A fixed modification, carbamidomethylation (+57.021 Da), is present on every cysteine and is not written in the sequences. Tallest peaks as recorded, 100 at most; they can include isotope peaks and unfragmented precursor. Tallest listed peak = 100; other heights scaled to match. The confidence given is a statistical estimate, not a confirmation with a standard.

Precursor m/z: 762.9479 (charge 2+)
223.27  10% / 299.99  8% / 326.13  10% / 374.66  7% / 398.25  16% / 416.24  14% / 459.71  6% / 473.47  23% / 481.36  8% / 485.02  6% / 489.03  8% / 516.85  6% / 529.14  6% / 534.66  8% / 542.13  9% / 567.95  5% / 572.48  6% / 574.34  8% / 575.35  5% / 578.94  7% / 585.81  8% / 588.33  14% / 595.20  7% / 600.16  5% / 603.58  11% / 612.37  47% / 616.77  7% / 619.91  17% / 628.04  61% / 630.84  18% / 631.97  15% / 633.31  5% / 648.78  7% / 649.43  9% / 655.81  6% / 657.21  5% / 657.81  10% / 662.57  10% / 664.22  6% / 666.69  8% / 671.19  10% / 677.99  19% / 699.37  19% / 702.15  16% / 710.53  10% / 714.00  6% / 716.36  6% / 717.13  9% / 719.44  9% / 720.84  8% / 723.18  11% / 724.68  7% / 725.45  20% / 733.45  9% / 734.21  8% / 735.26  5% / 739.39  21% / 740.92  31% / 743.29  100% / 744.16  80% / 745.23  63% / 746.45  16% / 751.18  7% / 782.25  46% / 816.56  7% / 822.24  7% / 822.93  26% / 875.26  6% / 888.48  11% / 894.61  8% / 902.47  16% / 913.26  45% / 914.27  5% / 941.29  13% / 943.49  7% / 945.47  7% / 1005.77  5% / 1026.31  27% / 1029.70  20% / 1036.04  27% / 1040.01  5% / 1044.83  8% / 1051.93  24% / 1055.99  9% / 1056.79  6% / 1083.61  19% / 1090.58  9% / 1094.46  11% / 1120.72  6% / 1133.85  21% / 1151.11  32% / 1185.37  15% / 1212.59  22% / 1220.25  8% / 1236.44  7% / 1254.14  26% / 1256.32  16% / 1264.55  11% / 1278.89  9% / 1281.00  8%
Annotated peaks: 473.47: y4 | 572.48: y5 +V | 782.25: y7 +PI | 913.26: y8 +M | 1026.31: y9 +L | 1083.61: y10 +G | 1212.59: y11 +E | 612.37: b6 | 743.29: b7 +M | 1264.55: b12 | 595.20: b6-17 | 822.24: b8-18 | 914.27: y8 13C
Best candidate: ALQEGLMPIVVINK, 99%
Chemical formula: C69H121N17O19S | Monoisotopic mass: 1523.8745 Da | Intensity explained: 24% | Species: Akkermansia muciniphila | Precursor neutral mass: 1523.881 Da

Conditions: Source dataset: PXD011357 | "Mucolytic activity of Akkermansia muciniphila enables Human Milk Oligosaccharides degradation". Organism of origin: Akkermansia muciniphila ATCC BAA-835. Cell pellets lysed in SDS/DTT buffer by sonication; 40 µg protein run on a Bis-Tris gel, each lane cut into 3 slices, in-gel trypsin digestion; nLC-MS/MS on LTQ-Orbitrap XL, MaxQuant label-free quantification. Sample conditions: strain: Muc T (ATCC BAA-835); material: cells; genotype: wild type; medium: basal medium with 0.5% purified mucin; time: 15 h. Peptides were generated by digestion with trypsin. Fragmented by CID. MS2 resolution: low (0.5 m/z tolerance).